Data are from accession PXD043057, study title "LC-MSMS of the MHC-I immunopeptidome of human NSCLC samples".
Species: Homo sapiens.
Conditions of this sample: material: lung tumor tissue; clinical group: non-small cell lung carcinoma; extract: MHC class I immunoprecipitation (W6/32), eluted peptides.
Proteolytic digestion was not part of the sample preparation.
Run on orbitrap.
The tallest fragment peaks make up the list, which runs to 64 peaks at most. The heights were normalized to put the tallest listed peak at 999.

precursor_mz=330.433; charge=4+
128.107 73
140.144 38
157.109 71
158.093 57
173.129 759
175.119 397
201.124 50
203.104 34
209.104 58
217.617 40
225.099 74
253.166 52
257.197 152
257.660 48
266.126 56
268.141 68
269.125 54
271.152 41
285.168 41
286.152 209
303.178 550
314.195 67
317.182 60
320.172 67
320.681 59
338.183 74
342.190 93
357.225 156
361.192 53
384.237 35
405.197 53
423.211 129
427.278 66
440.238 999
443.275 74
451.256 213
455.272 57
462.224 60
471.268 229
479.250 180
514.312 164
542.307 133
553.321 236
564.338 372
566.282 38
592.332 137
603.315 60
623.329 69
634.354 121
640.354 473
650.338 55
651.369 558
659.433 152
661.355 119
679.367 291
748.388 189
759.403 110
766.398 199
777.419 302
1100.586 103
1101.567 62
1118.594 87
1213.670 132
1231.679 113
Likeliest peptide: SIRNAHSIHQR [99%]
Mods: none | Calculated monoisotopic mass: 1317.7014 Da | Share of listed intensity explained: 79% | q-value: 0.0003 | Observed mass: 1317.703 Da
Identified fragments: 157.109 y1-18; 158.093 y1-17; 173.129 a2; 175.119 y1; 201.124 b2; 209.104 int AH; 225.099 int HS; 266.126 int HQ; 271.152 int RN; 285.168 y2-18; 286.152 y2-17; 303.178 y2; 320.172 int HSI-18; 320.681 y5(2+); 338.183 int HSI; 342.190 int RNA; 357.225 b3; 384.237 int IRN; 423.211 y3-17; 440.238 y3; 443.275 a4; 455.272 int IRNA; 471.268 b4; 479.250 int RNAH; 514.312 a5; 542.307 b5; 553.321 y4; 623.329 y5-17; 640.354 y5; 651.369 a6; 661.355 b6-18; 679.367 b6; 748.388 b7-18; 759.403 y6-18; 766.398 b7; 777.419 y6; 1100.586 y9-18; 1101.567 y9-17; 1118.594 y9; 1213.670 y10-18; 1231.679 y10